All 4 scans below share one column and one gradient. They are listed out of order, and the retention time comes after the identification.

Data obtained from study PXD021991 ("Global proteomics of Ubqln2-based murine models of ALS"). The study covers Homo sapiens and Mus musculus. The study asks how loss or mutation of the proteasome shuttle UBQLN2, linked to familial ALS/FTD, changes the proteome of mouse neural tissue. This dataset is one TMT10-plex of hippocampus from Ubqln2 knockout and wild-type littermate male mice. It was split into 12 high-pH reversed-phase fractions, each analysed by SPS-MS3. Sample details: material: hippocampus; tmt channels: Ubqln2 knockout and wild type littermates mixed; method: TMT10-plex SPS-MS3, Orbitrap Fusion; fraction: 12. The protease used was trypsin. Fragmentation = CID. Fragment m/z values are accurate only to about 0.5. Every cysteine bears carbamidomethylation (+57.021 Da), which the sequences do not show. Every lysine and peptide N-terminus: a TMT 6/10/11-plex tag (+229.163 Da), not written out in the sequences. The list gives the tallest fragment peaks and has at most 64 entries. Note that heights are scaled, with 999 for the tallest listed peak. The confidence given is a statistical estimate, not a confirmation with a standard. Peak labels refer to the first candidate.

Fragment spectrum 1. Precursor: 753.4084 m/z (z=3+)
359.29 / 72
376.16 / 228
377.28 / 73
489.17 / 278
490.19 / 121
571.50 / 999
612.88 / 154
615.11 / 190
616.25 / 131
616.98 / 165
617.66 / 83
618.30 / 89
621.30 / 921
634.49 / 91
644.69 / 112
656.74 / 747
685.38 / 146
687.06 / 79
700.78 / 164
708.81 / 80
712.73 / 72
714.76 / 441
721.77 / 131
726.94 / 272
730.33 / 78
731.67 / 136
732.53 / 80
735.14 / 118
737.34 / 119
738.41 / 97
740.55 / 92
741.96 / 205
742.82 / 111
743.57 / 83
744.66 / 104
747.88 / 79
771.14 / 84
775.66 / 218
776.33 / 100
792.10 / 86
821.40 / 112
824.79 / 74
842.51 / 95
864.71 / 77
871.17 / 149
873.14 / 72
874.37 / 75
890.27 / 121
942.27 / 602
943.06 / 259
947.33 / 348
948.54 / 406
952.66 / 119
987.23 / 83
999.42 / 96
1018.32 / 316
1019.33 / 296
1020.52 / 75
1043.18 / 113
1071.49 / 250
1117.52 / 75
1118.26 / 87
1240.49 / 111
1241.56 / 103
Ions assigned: y3 376.16; y3 iso1 377.28; y4 489.17; y4 iso1 490.19; b9²⁺ 571.50; b4 615.11; b10²⁺ 621.30; b11²⁺ 656.74; y6 730.33; b14²⁺ 821.40; y7-NH3 873.14; y7 890.27; b16²⁺ 942.27; y8 947.33; y9 1018.32; y10 1117.52; b10 1240.49; b10 iso1 1241.56
Peptide: GLSQPTTNLVAGCLQLNSR
Conf.: confident
Retention time: 130.4 min

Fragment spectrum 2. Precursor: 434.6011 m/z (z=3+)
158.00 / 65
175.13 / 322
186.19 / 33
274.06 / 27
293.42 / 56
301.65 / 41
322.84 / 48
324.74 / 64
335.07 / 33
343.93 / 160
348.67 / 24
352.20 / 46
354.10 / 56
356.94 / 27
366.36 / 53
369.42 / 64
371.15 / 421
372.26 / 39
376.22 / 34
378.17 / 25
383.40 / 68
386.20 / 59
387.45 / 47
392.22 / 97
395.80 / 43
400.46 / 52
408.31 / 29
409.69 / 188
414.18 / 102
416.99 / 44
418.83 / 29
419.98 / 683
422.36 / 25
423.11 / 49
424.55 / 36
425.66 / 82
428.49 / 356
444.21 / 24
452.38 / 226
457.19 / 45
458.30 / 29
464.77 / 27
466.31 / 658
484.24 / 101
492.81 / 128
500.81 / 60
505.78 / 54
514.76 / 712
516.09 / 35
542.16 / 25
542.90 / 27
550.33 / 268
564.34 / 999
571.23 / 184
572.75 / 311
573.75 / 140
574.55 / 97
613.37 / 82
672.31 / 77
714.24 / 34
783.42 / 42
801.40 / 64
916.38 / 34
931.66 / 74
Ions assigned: y1-NH3 158.00; y1 175.13; y2 274.06; y3-NH3 354.10; y3 371.15; y3 iso1 372.26; b1 386.20; b5²⁺ 409.69; precursor-H2O³⁺ 428.49; b6²⁺ 466.31; y4 484.24; b7²⁺ 514.76; b8²⁺ 564.34; y5 571.23; b3-NH3 613.37; y6 672.31; y8 916.38
Peptide: RPFTSIPVR
Conf.: confident
Retention time: 68.0 min

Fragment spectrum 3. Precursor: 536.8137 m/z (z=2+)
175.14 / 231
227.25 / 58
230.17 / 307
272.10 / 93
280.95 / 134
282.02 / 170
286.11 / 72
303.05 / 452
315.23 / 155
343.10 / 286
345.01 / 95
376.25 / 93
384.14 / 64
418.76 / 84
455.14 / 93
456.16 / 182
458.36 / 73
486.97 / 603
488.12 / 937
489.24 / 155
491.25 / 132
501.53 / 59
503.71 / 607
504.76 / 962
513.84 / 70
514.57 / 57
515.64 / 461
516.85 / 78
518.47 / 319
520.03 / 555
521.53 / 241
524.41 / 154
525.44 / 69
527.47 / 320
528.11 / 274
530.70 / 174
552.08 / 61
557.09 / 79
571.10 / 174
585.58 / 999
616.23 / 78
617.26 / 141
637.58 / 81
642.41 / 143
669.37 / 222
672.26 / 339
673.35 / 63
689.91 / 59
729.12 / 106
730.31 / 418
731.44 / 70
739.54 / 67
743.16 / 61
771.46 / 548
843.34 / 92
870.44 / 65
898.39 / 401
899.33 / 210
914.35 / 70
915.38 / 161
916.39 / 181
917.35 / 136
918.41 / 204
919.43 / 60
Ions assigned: y1 175.14; y2-H2O 286.11; a1 315.23; b1 343.10; y3-NH3 384.14; b2 456.16; y4 488.12; y4 iso1 489.24; precursor-H2O²⁺ 527.47; y5 617.26; b4 672.26; b4 iso1 673.35; y6 730.31; y6 iso1 731.44; a6 870.44; b6 898.39; b6 iso1 899.33
Peptide: IIESPER
Conf.: fairly confident
Retention time: 39.9 min

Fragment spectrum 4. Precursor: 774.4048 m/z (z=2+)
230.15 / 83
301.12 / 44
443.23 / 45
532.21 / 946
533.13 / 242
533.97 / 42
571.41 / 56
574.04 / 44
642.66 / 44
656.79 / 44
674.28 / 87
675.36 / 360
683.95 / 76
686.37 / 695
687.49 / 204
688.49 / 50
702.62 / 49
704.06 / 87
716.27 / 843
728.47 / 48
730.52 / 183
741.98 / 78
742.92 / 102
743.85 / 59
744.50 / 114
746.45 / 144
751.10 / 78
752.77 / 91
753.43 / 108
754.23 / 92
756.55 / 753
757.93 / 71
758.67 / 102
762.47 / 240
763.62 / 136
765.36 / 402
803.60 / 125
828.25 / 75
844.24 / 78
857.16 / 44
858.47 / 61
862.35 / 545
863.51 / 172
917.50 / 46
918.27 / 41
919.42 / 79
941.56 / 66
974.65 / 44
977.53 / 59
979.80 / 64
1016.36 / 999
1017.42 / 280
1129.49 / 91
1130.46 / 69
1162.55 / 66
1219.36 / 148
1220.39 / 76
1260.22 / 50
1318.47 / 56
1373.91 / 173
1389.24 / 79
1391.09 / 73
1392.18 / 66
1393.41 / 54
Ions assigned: a1 301.12; b3 443.23; y4 532.21; y4 iso1 533.13; b4 571.41; b5 686.37; b5 iso1 687.49; y6 704.06; precursor-H2O²⁺ 765.36; y8 862.35; y8 iso1 863.51; y9 977.53; b9 1016.36; b9 iso1 1017.42; b10 1129.49; b10 iso1 1130.46; y11 1162.55; y12 1219.36; y12 iso1 1220.39
Peptide: VGGQDSAGDLMIR
Conf.: confident
Retention time: 79.9 min